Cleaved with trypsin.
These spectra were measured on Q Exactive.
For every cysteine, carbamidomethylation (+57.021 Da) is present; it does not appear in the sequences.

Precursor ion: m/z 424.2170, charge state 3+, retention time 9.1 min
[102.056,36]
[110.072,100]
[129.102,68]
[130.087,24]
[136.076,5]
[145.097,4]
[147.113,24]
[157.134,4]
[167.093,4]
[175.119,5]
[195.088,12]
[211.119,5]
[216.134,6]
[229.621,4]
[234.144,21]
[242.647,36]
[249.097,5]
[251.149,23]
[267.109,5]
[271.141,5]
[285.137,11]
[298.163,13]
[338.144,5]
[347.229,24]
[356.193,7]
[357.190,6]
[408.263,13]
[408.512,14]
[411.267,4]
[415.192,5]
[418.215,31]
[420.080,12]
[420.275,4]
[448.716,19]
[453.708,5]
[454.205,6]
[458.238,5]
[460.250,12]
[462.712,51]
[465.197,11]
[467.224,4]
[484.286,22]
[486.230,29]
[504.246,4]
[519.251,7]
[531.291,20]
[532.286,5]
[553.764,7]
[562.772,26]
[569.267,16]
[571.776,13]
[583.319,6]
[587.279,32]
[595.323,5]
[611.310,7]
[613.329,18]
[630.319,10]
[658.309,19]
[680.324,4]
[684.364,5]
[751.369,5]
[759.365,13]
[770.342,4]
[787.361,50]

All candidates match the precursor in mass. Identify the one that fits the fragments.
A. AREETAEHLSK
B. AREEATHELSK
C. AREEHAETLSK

A
Ion matches (b and y): 15 for A, 10 for B and 8 for C.

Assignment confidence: very high
Peak identities: imm. E (102.056) | imm. H (110.072) | y1-H2O (129.102) | y1-NH3 (130.087) | y1 (147.113) | b2-NH3 (211.119) | y2-H2O (216.134) | y2 (234.144) | y4++ (242.647) | int. EH-H2O (249.097) | int. HL (251.149) | int. EH (267.109) | b5-H2O++ (285.137) | y5-H2O++ (298.163) | int. AEH (338.144) | y3 (347.229) | b3 (357.190) | int. REE (415.192) | precursor-H2O+++ (418.215) | b8-H2O++ (453.708) | b8-NH3++ (454.205) | a4 (458.238) | b8++ (462.712) | int. EHLS (467.224) | y4 (484.286) | b4 (486.230) | b9++ (519.251) | b10-H2O++ (553.764) | b10++ (562.772) | b5-H2O (569.267) | b5 (587.279) | y5-H2O (595.323) | y5 (613.329) | a6 (630.319) | b6 (658.309) | y6 (684.364) | a7 (759.365) | b7-NH3 (770.342) | b7 (787.361)